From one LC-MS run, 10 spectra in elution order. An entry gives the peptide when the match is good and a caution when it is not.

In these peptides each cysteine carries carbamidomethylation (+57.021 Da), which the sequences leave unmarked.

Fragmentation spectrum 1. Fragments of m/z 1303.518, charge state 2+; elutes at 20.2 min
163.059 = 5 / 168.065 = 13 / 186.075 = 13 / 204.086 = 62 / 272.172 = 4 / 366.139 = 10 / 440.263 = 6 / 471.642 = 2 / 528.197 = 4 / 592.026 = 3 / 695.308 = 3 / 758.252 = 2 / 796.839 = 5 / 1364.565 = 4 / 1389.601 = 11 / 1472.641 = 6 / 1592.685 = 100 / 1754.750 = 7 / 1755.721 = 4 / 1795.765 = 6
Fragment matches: none
First choice: not identified
Neutral mass: 2605.021 Da

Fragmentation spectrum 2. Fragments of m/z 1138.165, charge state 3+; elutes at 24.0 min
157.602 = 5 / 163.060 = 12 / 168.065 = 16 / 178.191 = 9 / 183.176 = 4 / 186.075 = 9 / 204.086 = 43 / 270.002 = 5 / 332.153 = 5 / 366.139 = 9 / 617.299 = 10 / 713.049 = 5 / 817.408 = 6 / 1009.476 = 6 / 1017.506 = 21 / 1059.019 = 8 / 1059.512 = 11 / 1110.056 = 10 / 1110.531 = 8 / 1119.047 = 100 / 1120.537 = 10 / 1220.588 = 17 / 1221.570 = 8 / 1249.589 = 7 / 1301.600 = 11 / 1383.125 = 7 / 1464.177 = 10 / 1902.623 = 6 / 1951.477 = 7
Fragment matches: none
First choice: unassigned
Neutral mass: 3411.473 Da

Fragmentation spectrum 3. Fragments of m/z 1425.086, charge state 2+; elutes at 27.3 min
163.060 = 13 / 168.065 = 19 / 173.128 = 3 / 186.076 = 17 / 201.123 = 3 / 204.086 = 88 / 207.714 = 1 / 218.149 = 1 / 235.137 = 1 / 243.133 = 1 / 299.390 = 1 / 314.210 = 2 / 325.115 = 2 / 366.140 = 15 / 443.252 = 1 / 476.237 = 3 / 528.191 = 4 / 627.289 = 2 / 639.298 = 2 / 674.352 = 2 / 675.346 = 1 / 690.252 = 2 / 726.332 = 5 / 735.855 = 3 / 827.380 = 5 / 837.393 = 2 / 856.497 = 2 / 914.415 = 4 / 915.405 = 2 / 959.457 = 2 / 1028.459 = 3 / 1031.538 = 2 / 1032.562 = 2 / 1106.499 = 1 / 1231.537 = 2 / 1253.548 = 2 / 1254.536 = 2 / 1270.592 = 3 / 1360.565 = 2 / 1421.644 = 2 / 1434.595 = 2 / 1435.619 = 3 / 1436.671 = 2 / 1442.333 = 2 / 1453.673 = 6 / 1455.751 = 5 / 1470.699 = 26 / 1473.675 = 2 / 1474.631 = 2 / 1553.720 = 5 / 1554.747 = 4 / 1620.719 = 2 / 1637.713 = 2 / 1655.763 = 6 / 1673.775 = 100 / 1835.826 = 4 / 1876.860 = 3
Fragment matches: HexNAc-2H2O = 168.065 | a2 = 173.128 | HexNAc-H2O = 186.076 | b2 = 201.123 | HexNAc = 204.086 | y2 = 218.149 | internal-LE = 243.133 | b3 = 314.210 | HexHexNAc = 366.140 | b4 = 443.252 | y4 = 476.237 | Hex2HexNAc = 528.191 | b6-NH3 = 627.289 | y5 = 639.298 | y6 = 726.332 | Y0^2 = 735.855 | y7 = 827.380 | Y1^2 = 837.393 | y8 = 914.415 | y9 = 1028.459 | b10-H2O = 1106.499 | b11 = 1253.548 | y11 = 1270.592 | Y0 = 1470.699 | Y1 = 1673.775 | Y2 = 1876.860
First choice: TVLEN[+1378.4757]STSYEEAK 90%
Modifications: an N-glycan of composition HexNAc2Hex6 on N5 | Chemical formula: C114H185N17O66 | Calculated monoisotopic mass: 2848.1643 Da | Bonds covered: 9 of 12 | Protein: Acid ceramidase (ASAH1, Q13510) | Neutral mass: 2848.157 Da | Order taken from the database: T1-V2, A12-K13

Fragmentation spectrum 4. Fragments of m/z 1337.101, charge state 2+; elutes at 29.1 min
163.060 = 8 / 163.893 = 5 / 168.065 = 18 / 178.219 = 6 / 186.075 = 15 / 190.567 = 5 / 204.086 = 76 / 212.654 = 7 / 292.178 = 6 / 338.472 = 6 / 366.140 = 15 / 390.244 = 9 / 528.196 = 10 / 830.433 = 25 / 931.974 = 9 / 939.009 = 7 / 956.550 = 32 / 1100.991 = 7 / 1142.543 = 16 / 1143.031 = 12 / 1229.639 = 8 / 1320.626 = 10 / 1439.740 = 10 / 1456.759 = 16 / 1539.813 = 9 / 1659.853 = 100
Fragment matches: HexNAc-2H2O = 168.065 | HexNAc-H2O = 186.075 | HexNAc = 204.086 | HexHexNAc = 366.140 | y3 = 390.244 | Hex2HexNAc = 528.196 | Y1^2 = 830.433 | Y2^2 = 931.974 | y9 = 956.550 | y12 = 1229.639 | Y0 = 1456.759 | Y1 = 1659.853
First choice: LN[+1216.4229]GTDPIVAADSKR 90%
Modifications: an N-glycan of composition HexNAc2Hex5 on N2 | Chemical formula: C107H181N21O57 | Calculated monoisotopic mass: 2672.1910 Da | Bonds covered: 3 of 13 | Protein: Prolow-density lipoprotein receptor-related protein 1 (LRP1, Q07954) | Neutral mass: 2672.187 Da | Order taken from the database: L1-N2, G3-D5, P6-D11, S12-R14

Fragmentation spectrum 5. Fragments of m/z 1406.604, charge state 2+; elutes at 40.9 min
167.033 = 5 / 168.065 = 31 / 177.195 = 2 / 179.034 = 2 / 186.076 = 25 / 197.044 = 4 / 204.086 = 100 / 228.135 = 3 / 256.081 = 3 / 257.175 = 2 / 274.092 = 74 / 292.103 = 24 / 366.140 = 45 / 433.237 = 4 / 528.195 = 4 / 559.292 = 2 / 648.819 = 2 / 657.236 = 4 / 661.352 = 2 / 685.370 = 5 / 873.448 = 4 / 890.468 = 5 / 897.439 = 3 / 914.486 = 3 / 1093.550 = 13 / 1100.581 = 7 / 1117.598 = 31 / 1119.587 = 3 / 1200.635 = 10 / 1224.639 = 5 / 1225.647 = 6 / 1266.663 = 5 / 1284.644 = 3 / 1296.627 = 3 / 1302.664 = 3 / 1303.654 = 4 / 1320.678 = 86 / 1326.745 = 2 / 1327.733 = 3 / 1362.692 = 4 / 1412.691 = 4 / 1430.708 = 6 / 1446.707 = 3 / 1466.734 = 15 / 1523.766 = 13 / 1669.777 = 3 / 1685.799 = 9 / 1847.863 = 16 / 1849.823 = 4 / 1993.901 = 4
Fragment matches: HexNAc-2H2O = 168.065 | HexNAc-H2O = 186.076 | HexNAc = 204.086 | b2 = 228.135 | NeuAc-H2O = 274.092 | NeuAc = 292.103 | HexHexNAc = 366.140 | y4 = 433.237 | Hex2HexNAc = 528.195 | internal-PFNVT = 559.292 | HexHexNAcNeuAc = 657.236 | b6 = 685.370 | y8-NH3 = 873.448 | y8 = 890.468 | b8-NH3 = 897.439 | b8 = 914.486 | Y0 = 1117.598 | Y1 = 1320.678 | Y1+Fuc = 1466.734 | Y2 = 1523.766 | Y3 = 1685.799 | Y4 = 1847.863
First choice: VQPFN[+1694.6027]VTQGK 90%
Modifications: an N-glycan of composition HexNAc3Hex4Fuc1NeuAc1 on N5 | Chemical formula: C115H186N18O62 | Calculated monoisotopic mass: 2811.1955 Da | Bonds covered: 3 of 9 | Protein: Lysosome-associated membrane glycoprotein 2 (LAMP2, P13473) | Neutral mass: 2811.193 Da | Order taken from the database: V1-Q2, P3-V6, T7-Q8, G9-K10

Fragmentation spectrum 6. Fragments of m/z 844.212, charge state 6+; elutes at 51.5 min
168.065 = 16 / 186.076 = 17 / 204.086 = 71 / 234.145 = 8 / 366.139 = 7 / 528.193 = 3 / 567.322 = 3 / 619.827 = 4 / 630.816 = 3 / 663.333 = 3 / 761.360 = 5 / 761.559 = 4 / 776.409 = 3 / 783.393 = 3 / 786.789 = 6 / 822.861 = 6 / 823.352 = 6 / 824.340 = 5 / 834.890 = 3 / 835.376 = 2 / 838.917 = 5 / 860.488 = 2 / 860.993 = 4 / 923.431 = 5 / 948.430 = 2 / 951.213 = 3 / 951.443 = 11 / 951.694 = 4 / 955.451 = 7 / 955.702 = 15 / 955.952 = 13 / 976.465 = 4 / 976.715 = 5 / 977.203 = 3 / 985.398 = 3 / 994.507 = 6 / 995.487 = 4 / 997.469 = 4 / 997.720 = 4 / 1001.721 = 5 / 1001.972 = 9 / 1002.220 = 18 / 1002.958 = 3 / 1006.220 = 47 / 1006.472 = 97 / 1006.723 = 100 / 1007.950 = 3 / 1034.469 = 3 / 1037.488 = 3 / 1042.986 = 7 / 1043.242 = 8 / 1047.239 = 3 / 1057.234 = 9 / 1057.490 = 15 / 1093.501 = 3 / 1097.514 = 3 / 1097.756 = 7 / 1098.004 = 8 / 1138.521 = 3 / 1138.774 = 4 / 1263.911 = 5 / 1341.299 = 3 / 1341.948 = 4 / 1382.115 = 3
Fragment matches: HexNAc-2H2O = 168.065 | HexNAc-H2O = 186.076 | HexNAc = 204.086 | y2 = 234.145 | HexHexNAc = 366.139 | Hex2HexNAc = 528.193 | b5 = 567.322 | b11^2 = 619.827 | y11^2 = 630.816 | y6 = 663.333 | y13-NH3^2 = 761.360 | y7 = 776.409 | b7 = 783.393 | b15^2 = 838.917 | b17-NH3^2 = 951.443 | Y0^4 = 955.451 | Y0^4 M+1 = 955.702 | Y0^4 M+2 = 955.952 | y9 = 994.507 | Y1^4 = 1006.220 | y17-NH3^2 = 1006.472 | Y2+Fuc^4 = 1093.501 | Y3^4 = 1097.514 | Y3^4 M+1 = 1097.756 | Y3^4 M+2 = 1098.004 | Y1^3 = 1341.299
First choice: VVRPDSELGERPPEDN[+1241.4545]QSFQYDHEAFLGKEDSK 90%
Modifications: an N-glycan of composition HexNAc3Hex3Fuc1 on N16 | Chemical formula: C213H327N49O93 | Calculated monoisotopic mass: 5059.2365 Da | Bonds covered: 9 of 32 | Protein: Reticulocalbin-1 (RCN1, Q15293) | Neutral mass: 5059.228 Da | Order taken from the database: V1-D5, S6-E7, L8-R11, P12-D15, N16-D22, H23-E24, A25-F26, G28-D31, S32-K33

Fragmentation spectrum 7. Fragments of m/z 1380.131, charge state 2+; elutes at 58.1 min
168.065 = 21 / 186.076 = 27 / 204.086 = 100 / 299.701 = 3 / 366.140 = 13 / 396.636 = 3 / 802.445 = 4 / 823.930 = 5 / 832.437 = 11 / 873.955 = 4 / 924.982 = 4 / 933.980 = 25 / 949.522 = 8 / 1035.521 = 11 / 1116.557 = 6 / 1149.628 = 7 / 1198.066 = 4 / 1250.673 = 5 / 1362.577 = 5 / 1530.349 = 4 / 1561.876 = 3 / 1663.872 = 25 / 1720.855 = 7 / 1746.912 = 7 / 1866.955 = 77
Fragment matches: HexNAc-2H2O = 168.065 | HexNAc-H2O = 186.076 | HexNAc = 204.086 | HexHexNAc = 366.140 | y7 = 802.445 | Y0^2 = 832.437 | Y1^2 = 933.980 | y8 = 949.522 | Y2^2 = 1035.521 | Y3^2 = 1116.557 | y10 = 1149.628 | y11 = 1250.673 | Y0 = 1663.872 | Y1 = 1866.955
First choice: GELN[+1095.3966]TSIFSSRPIDK 90%
Modifications: an N-glycan of composition HexNAc3Hex3 on N4 | Chemical formula: C114H187N23O55 | Calculated monoisotopic mass: 2758.2543 Da | Bonds covered: 4 of 14 | Protein: Prenylcysteine oxidase 1 (PCYOX1, Q9UHG3) | Neutral mass: 2758.247 Da | Order taken from the database: G1-N4, S6-I7, S9-K15

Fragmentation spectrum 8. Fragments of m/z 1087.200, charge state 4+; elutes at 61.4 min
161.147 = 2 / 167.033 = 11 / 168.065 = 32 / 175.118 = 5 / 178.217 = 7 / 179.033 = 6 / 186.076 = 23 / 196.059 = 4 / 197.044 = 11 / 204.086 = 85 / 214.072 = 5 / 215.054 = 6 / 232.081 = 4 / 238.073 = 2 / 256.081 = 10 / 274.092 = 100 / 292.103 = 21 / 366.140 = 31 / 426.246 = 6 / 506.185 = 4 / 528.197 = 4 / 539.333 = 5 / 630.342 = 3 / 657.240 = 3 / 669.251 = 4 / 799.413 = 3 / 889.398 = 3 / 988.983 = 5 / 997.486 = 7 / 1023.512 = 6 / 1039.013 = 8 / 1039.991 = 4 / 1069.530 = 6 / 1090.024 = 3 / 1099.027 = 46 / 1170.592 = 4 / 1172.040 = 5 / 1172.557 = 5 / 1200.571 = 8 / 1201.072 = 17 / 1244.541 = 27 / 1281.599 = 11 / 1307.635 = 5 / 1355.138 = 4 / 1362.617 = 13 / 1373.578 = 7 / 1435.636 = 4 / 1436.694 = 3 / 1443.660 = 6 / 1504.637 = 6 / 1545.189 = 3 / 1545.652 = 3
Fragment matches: HexNAc-2H2O = 168.065 | y1 = 175.118 | HexNAc-H2O = 186.076 | HexNAc = 204.086 | NeuAc-H2O = 274.092 | NeuAc = 292.103 | HexHexNAc = 366.140 | y4 = 426.246 | Hex2HexNAc = 528.197 | y5 = 539.333 | HexHexNAcNeuAc = 657.240 | y7 = 799.413 | Y0^2 = 997.486 | y9 = 1023.512 | Y1^2 = 1099.027 | y10 = 1170.592 | Y1+Fuc^2 = 1172.040 | Y2^2 = 1200.571 | Y2^2 M+1 = 1201.072 | Y3^2 = 1281.599 | y11 = 1307.635 | Y4^2 = 1362.617 | y12 = 1436.694 | Y5^2 = 1443.660
First choice: TN[+2350.8304]ITQEHFSHMELPGPR at M+1 90%
Modifications: an N-glycan of composition HexNAc4Hex5Fuc1NeuAc2 on N2 | Chemical formula: C176H278N32O92S | Calculated monoisotopic mass: 4343.7779 Da | Bonds covered: 8 of 16 | Protein: Retinol-binding protein 3 (RBP3, P10745) | Neutral mass: 4344.771 Da (M+1 peak) | Order taken from the database: T1-Q5, S9-H10, M11-E12, P14-P16

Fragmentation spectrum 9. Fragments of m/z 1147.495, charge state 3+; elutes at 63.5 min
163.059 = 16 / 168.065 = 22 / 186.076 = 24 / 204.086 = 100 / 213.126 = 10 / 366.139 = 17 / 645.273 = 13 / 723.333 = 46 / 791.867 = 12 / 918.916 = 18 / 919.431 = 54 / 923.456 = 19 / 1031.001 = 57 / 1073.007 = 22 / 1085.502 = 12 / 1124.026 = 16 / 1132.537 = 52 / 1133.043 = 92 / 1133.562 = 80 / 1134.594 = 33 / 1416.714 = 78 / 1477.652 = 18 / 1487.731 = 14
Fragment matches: HexNAc-2H2O = 168.065 | HexNAc-H2O = 186.076 | HexNAc = 204.086 | HexHexNAc = 366.139 | b6 = 645.273 | y6 = 723.333 | y8 = 923.456 | Y0^2 = 1031.001 | Y1^2 = 1132.537 | Y1^2 M+1 = 1133.043 | y12 = 1416.714 | y13 = 1487.731
First choice: N[+1378.4757]ESDKAPWPLSLPGCPHR at M+1 90%
Modifications: an N-glycan of composition HexNAc2Hex6 on N1 | Chemical formula: C142H223N29O67S | Calculated monoisotopic mass: 3438.4655 Da | Bonds covered: 4 of 17 | Protein: Lysosomal acid phosphatase (ACP2, P11117) | Neutral mass: 3439.463 Da (M+1 peak) | Order taken from the database: N1-K5, P7-L10, S11-L12, P13-R18

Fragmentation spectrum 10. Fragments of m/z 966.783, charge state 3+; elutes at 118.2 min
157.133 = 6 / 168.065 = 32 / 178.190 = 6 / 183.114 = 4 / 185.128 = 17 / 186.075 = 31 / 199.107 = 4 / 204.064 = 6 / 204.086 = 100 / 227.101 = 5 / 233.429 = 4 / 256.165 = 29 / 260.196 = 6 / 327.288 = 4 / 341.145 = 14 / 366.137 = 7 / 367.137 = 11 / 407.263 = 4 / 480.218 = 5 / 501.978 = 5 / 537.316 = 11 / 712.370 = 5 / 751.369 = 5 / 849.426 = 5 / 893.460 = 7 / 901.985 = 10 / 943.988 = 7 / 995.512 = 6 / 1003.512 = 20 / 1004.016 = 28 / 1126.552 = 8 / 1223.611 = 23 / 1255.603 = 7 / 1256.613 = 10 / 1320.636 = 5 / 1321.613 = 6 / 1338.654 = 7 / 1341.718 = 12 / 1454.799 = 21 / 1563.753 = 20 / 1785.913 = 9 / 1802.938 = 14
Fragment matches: internal-AL-CO = 157.133 | HexNAc-2H2O = 168.065 | b2-H2O = 183.114 | internal-AL = 185.128 | HexNAc-H2O = 186.075 | HexNAc = 204.086 | y2 = 260.196 | HexHexNAc = 366.137 | y3 = 407.263 | y6 = 712.370 | y7 = 849.426 | Y0^2 = 901.985 | Y1^2 = 1003.512 | Y1^2 M+1 = 1004.016 | Y0 = 1802.938
First choice: LSALDNLLN[+1095.3966]HSSMFLK 90%
Modifications: an N-glycan of composition HexNAc3Hex3 on N9 | Chemical formula: C122H200N24O54S | Calculated monoisotopic mass: 2897.3362 Da | Bonds covered: 4 of 15 | Protein: Hypoxia up-regulated protein 1 (HYOU1, Q9Y4L1) | Neutral mass: 2897.327 Da | Order taken from the database: L1-N9, S11-M13, L15-K16

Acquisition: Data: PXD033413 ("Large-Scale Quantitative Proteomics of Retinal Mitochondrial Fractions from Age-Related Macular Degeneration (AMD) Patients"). Sample from Homo sapiens. Recorded for this sample: material: retinal pigment epithelium, organelle-enriched fraction; clinical group: early AMD (Minnesota Grading System stage 2). Proteolysis: trypsin. Instrument used: Orbitrap Fusion Lumos.